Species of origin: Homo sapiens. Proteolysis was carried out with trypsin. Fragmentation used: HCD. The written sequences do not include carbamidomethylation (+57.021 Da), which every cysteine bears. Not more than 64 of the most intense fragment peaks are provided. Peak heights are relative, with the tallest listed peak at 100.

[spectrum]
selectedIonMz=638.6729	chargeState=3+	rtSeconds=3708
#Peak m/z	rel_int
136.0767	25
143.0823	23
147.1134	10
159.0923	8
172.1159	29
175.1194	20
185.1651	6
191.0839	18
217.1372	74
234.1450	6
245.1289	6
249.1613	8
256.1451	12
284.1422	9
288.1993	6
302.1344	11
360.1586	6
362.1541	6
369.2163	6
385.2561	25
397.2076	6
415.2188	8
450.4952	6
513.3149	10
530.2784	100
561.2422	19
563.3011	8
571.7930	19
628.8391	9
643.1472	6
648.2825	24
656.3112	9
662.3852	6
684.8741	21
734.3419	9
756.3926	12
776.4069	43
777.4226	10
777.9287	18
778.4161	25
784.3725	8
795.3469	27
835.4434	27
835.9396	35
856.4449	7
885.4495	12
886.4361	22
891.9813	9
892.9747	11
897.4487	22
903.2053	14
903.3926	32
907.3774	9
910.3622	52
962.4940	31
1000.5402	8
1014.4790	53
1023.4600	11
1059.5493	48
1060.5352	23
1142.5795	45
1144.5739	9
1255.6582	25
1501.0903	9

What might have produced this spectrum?
1. MLDSVLLKEENEQPLR 99%

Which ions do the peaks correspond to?
y1 = 175.12 | a2 = 217.14 | b2 = 245.13 | y2 = 288.20 | DSV internal = 302.13 | b3 = 360.16 | y3 = 385.26 | LDSV internal = 415.22 | y4 = 513.31 | y9^2 = 571.79 | y11^2 = 684.87 | y6 = 756.39 | y13^2 = 777.93 | y14^2 = 835.44 | y14^2 isotope = 835.94 | y7 = 885.45 | y15^2 = 891.98 | y8 = 1014.48 | y9 = 1142.58 | y10 = 1255.66

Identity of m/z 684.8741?
The m/z 684.8741 peak is y11^2, meaning the last 11 residues (LLKEENEQPLR), charge 2+.

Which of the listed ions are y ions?
y1, y2, y3, y4, y6, y7, y8, y9, y10, y11, y13, y14 and y15.